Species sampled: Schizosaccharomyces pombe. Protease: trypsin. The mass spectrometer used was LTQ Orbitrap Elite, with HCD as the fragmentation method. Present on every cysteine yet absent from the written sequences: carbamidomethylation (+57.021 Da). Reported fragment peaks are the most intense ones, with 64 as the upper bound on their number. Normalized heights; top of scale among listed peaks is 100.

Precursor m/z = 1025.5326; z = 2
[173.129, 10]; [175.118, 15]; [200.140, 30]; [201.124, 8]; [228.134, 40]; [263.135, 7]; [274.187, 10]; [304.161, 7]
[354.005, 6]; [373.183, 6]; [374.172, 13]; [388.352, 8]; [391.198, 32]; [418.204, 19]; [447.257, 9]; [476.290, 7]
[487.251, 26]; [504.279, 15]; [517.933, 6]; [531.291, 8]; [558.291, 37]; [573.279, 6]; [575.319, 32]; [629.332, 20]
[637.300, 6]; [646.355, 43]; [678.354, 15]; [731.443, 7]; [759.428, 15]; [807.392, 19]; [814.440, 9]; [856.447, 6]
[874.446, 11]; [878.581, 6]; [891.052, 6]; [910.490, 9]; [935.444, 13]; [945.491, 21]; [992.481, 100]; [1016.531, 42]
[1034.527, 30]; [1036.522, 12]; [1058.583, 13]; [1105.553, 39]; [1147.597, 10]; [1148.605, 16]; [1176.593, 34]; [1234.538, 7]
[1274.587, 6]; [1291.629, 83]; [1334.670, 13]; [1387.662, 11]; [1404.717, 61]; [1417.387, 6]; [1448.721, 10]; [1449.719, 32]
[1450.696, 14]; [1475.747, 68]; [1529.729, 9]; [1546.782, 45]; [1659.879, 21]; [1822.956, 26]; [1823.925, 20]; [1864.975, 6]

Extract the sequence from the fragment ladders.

The neutral mass of the precursor (m/z 1025.5326, 2+) is 2049.051 Da.

Series: y; read from: C-terminus; start: water plus a proton (19.018):
y1 175.118: +156.100 = R
y2 304.161: +129.043 = E
y3 418.204: +114.043 = N
y4 531.291: +113.087 = L/I
y5 678.354: +147.063 = F
y6 807.392: +129.038 = E
y7 935.444: +128.052 = Q
y8 992.481: +57.037 = G
y9 1105.553: +113.072 = L/I
y10 1176.593: +71.040 = A
y11 1291.629: +115.036 = D
y12 1404.717: +113.088 = L/I
y13 1475.747: +71.030 = A
y14 1546.782: +71.035 = A
y15 1659.879: +113.097 = L/I
y16 1822.956: +163.077 = Y
Last y -> MH+ (whole peptide): 227.10 = a gap of unknown composition

b ladder, read from the N-terminal end, beginning with a proton (1.007):
b2 228.134: +227.127 = a gap that may be A + R, or L/I + N, or Q + V (this step gives no order)
b3 391.198: +163.064 = Y
b4 504.279: +113.081 = L/I
b5 575.319: +71.040 = A
b6 646.355: +71.036 = A
b7 759.428: +113.073 = L/I
b? 945.491: +186.063 = a gap that may be W, or A + D, or E + G (this step gives no order)
b? 1058.583: +113.092 = L/I

Putting the steps together: <gap 227.127>YLAALDALGQEFLNER. This is not a full sequence. Each L may be isoleucine.

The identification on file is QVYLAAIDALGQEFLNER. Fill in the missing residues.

QV weighs 227.127, for the gap of 227.127.
Whole peptide: calculated 2049.053 Da, measured 2049.051.

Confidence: very high
Peak identities: {"175.118": "y1", "304.161": "y2", "418.204": "y3", "531.291": "y4", "678.354": "y5", "807.392": "y6", "935.444": "y7", "992.481": "y8", "1105.553": "y9", "1176.593": "y10", "1291.629": "y11", "1404.717": "y12", "1475.747": "y13", "1546.782": "y14", "1659.879": "y15", "1822.956": "y16", "228.134": "b2", "391.198": "b3", "504.279": "b4", "575.319": "b5", "646.355": "b6", "759.428": "b7", "945.491": "b9", "1058.583": "b10", "1274.587": "y11-NH3", "637.300": "y11-H2O++", "1387.662": "y12-NH3", "1529.729": "y14-NH3", "373.183": "b3-H2O", "374.172": "b3-NH3", "487.251": "b4-NH3", "558.291": "b5-NH3", "629.332": "b6-NH3", "856.447": "b8-H2O", "200.140": "a2", "476.290": "a4", "731.443": "a7", "1016.531": "precursor-H2O++", "447.257": "int. VYLA"}